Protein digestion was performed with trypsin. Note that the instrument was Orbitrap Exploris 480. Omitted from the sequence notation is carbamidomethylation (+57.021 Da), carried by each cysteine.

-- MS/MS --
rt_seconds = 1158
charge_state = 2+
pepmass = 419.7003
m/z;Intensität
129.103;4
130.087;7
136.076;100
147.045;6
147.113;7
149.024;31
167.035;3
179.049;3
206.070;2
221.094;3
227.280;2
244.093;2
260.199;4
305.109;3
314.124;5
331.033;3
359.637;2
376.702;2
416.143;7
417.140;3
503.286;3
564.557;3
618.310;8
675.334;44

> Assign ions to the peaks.
129.103 y1-H2O
130.087 y1-NH3
136.076 imm. Y
147.113 y1
221.094 b2
244.093 int DQ
260.199 y2
416.143 int GDDQ
503.286 y4
618.310 y5
675.334 y6

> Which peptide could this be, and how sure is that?
YGDDQIK
ID confidence: near certain, 99%

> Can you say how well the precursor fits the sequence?
Error -1.0 ppm vs. calculated m/z 419.7007.

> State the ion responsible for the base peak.
m/z 136.076 is due to imm. Y, that is, the immonium ion of tyrosine.

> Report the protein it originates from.
Glutathione reductase (AO090005001092, Q2UQV0, Aspergillus oryzae), residues 381 to 387.